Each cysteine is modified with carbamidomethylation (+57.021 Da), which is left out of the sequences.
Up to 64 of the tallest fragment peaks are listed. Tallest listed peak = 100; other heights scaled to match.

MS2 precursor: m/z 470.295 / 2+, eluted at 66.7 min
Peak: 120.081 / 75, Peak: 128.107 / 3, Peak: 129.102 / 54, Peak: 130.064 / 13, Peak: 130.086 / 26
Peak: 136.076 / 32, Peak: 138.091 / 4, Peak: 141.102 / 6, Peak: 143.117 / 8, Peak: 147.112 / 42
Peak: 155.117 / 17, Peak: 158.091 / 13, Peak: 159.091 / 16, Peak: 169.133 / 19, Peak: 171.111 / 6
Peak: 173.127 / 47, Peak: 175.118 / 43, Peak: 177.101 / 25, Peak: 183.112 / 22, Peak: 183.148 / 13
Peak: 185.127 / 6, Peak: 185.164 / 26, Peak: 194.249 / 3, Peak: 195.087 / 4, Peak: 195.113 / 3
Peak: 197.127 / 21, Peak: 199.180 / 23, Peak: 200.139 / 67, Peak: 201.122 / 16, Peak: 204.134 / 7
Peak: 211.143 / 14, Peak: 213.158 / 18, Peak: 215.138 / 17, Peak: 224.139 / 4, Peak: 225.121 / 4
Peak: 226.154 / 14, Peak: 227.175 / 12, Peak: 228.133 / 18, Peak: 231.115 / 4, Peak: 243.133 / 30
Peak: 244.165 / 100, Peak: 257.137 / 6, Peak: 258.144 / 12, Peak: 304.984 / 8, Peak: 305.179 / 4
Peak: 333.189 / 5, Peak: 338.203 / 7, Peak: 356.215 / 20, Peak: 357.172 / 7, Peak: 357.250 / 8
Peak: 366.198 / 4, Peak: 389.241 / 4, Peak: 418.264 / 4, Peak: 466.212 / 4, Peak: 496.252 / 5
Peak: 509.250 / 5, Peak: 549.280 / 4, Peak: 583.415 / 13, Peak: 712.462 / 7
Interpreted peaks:
147.112	y1
244.165	y2
357.250	y3
583.415	y5
712.462	y6
228.133	b2
357.172	b3
129.102	y1-H2O
130.086	y1-NH3
226.154	y2-H2O
200.139	a2
338.203	LEL-H2O internal
356.215	LEL internal
Best hit: NLELLIPK - 80%; else QLDLLLPK - 15%
The evidence is split between these peptides.

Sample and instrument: organism=Mus musculus. The sample: material: male germ cells; fraction: fraction 4. Digestion enzyme: trypsin. Run on Q Exactive HF, fragmented with HCD.